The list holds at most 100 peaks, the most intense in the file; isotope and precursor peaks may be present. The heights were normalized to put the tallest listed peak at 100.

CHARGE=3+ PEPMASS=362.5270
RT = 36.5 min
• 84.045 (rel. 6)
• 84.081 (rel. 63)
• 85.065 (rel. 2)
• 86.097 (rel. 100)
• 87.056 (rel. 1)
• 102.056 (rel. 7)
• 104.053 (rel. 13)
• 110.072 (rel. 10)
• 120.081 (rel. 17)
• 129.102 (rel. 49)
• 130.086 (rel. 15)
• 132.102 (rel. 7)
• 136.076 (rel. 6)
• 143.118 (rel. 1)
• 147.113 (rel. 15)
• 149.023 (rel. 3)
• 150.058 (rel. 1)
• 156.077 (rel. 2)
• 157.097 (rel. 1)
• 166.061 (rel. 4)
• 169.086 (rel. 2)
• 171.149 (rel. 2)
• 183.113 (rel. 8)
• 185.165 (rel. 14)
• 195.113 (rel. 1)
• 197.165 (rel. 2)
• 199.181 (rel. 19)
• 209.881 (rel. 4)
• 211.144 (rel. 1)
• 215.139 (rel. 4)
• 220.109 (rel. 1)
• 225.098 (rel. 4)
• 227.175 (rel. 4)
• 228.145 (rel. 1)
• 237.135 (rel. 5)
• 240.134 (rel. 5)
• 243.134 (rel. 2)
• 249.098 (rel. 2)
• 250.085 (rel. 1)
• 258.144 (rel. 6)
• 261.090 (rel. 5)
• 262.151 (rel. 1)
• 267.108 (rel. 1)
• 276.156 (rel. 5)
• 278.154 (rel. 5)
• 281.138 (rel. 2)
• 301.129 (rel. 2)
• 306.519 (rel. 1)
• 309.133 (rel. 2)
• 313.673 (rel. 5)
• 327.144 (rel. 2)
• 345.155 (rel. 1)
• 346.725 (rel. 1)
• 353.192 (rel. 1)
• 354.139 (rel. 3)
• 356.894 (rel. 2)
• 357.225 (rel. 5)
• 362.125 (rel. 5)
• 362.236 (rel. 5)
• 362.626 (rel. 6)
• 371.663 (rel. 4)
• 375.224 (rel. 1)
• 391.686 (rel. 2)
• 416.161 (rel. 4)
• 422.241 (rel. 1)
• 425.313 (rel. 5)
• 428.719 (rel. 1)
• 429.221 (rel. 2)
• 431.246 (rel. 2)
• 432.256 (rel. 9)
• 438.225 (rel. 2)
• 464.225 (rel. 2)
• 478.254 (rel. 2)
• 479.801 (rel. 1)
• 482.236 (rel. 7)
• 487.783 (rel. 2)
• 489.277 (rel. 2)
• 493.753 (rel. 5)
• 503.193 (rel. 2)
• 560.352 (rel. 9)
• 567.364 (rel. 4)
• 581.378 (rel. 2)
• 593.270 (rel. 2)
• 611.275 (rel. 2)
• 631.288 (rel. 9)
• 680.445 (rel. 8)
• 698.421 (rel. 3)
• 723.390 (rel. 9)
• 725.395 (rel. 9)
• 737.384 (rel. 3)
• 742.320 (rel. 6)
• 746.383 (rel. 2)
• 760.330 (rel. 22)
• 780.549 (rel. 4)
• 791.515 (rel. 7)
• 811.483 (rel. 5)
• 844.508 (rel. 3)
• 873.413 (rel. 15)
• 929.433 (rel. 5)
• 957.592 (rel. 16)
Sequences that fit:
1. VLIEKSHEM - 99%
Precursor error: +0.5 ppm
Intensity explained: 44%
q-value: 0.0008
Protein: Uveal autoantigen with coiled-coil domains and ankyrin repeats (UACA, Q9BZF9)
Organism: Homo sapiens
Observed mass: 1084.559 Da
Annotation:
84.045 imm E-H2O
84.081 imm K-NH3
86.097 imm L/I
102.056 imm E
104.053 imm M
110.072 imm H
150.058 y1
185.165 a2
261.090 y2-H2O
353.192 internal-KSH
354.139 internal-SHE
371.663 y6-H2O^2+
416.161 y3
482.236 internal-EKSH
493.753 y8^2+
503.193 y4
631.288 y5
742.320 y6-H2O
760.330 y6
873.413 y7

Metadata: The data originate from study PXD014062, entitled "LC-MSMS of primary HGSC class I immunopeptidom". The material is from Homo sapiens. The sample: material: ovarian tumor tissue; clinical group: high-grade serous ovarian carcinoma; extract: MHC class I immunoprecipitated peptides (W6/32). The spectra come from peptides that were not subjected to protease digestion. Analysis was carried out on Q Exactive HF.